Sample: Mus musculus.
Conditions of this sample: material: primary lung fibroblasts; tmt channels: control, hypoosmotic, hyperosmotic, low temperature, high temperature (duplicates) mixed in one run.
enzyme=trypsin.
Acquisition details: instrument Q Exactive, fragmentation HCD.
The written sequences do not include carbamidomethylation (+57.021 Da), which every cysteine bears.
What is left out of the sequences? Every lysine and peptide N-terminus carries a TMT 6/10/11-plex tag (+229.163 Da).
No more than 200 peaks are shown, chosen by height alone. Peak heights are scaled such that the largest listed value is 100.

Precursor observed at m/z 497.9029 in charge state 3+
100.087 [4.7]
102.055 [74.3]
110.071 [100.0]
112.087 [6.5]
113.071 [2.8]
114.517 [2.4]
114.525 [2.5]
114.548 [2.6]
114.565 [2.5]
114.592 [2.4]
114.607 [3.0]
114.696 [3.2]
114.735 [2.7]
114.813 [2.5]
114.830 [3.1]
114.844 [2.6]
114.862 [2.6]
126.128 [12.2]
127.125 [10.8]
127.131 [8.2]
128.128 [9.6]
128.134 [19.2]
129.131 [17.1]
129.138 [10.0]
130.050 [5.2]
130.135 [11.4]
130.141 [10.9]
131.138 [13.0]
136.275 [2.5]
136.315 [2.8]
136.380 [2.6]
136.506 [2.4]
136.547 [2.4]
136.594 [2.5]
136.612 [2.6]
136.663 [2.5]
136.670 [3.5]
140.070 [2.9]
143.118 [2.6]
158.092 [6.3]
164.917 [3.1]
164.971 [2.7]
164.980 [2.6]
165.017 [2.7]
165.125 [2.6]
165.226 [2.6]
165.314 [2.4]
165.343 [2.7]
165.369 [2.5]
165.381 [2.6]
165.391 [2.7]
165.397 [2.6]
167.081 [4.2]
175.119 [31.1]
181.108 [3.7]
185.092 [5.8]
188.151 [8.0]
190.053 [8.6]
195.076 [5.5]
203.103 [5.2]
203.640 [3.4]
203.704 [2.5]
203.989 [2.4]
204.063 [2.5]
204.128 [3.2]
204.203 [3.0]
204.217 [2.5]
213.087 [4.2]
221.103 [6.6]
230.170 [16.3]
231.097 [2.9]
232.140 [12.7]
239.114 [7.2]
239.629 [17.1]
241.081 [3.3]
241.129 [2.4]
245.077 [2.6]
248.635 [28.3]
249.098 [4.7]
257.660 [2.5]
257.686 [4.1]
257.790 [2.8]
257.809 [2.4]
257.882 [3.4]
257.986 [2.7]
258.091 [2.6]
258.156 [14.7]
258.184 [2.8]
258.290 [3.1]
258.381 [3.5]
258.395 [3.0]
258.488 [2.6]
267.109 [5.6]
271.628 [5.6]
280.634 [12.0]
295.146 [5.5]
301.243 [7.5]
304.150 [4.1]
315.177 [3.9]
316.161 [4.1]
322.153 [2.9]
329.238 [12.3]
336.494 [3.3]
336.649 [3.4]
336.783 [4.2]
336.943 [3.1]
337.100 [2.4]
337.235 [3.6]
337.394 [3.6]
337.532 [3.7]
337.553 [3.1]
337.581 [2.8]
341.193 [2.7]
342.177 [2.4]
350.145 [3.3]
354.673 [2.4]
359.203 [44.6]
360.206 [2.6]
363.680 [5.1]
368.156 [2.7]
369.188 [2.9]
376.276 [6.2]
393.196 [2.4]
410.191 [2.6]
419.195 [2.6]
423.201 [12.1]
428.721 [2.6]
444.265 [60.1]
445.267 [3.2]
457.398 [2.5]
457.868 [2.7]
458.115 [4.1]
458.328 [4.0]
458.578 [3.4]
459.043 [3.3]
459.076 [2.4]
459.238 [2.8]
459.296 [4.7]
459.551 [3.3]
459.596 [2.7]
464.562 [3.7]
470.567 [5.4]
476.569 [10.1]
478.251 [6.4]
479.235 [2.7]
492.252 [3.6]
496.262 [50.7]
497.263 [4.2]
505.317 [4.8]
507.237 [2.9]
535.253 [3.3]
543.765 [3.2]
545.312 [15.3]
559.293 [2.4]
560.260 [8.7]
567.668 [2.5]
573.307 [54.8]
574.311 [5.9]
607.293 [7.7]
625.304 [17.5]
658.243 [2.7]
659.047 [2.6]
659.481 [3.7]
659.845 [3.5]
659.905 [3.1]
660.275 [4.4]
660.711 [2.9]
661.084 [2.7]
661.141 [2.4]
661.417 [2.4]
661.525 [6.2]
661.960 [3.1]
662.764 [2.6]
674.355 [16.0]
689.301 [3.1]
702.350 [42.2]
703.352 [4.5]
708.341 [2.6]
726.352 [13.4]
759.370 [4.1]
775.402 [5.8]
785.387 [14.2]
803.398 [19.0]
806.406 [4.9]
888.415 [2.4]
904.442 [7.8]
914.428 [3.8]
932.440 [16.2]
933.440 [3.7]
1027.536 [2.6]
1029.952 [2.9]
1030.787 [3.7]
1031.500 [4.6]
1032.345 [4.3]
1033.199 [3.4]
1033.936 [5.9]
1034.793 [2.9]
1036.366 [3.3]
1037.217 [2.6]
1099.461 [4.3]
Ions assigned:
175.119  y1
322.153  y2
423.201  y3
560.260  y4
280.634  y4^2
689.301  y5
329.238  b1
444.265  b2
573.307  b3
702.350  b4
803.398  b5
932.440  b6
535.253  b7^2
158.092  y1-NH3
258.156  y2-CH4SO
359.203  y3-CH4SO
496.262  y4-CH4SO
248.635  y4-CH4SO^2
271.628  y4-H2O^2
625.304  y5-CH4SO
726.352  y6-CH4SO
1099.461  y9-CH4SO
785.387  b5-H2O
914.428  b6-H2O
301.243  a1
545.312  a3
674.355  a4
775.402  a5
904.442  a6
476.569  prec-CH4SO^3
203.103  int(ET-CO)
213.087  int(ET-H2O)
221.103  int(HT-H2O)
231.097  int(ET)
239.114  int(HT)
245.077  int(DE)
249.098  int(EH-H2O)
267.109  int(EH)
350.145  int(TEH-H2O)
368.156  int(TEH)
102.055  E immonium
110.071  H immonium
112.087  R-NH3 immonium
230.170  intact tag
126.128  reporter
127.125  reporter
127.131  reporter
128.128  reporter
128.134  reporter
129.131  reporter
129.138  reporter
130.135  reporter
130.141  reporter
131.138  reporter
360.206  y3-CH4SO iso1
445.267  b2 iso1
497.263  y4-CH4SO iso1
574.311  b3 iso1
703.352  b4 iso1
933.440  b6 iso1
Suggested sequence: VDEETEHTM[+15.9949]R - 0.99
Modifications: oxidation on M9; Formula: C57[13C]4H99N16[15N]O24S; Calculated monoisotopic mass: 1490.6874 Da; Intensity explained: 66%; Cleavages seen: 9 of 9; Protein match: Collagen alpha-1(XII) chain (Col12a1, Q60847); Residues: 1004-1013; Species: Mus musculus; Order taken from the database: none